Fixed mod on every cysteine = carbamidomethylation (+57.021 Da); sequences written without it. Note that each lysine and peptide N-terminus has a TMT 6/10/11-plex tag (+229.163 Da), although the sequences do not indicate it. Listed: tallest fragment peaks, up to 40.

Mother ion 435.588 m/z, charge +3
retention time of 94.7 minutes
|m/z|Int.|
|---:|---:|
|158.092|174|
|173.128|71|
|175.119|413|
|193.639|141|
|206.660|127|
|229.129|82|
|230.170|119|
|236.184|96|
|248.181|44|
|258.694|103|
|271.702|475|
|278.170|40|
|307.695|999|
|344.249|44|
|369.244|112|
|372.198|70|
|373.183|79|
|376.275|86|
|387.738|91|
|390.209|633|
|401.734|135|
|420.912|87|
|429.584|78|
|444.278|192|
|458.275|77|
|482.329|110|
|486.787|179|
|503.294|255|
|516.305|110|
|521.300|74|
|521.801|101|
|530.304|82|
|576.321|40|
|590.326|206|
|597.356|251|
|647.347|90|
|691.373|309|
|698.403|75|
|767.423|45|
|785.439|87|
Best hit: RLDTSLGSAR
Estimated confidence: very high, 99%
Modified residues: only the fixed ones | Calculated monoisotopic mass: 1303.7411 Da | Explained intensity: 70% | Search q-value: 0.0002 | Source protein: Methionine-R-sulfoxide reductase B2, mitochondrial (MSRB2, Q9Y3D2) | Residues whose order the peaks leave open: L2-D3
Assignments: {"y1": 175.119, "y4": 390.209, "y5": 503.294, "y6": 590.326, "y7": 691.373, "b1++": 193.639, "b3++": 307.695, "b5++": 401.734, "b6++": 458.275, "b7++": 486.787, "b8++": 530.304, "y1-NH3": 158.092, "y2-NH3": 229.129, "y4-H2O": 372.198, "y4-NH3": 373.183, "b2-NH3": 482.329, "b3-NH3": 597.356, "b4-NH3": 698.403, "b5-NH3": 785.439, "b8-H2O++": 521.300, "p-H2O+++": 429.584, "intact tag": 230.170}

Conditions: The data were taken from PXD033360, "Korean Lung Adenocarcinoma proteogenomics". The sample was obtained from Homo sapiens. Recorded for this sample: material: lung tissue; clinical group: never-smoker lung adenocarcinoma without EGFR or ALK alteration; extract: tryptic peptides, high-pH reversed-phase fraction, global proteome; fraction: 21. The protein sample was treated with trypsin for digestion. Spectra were acquired by HCD fragmentation; the instrument was Q Exactive.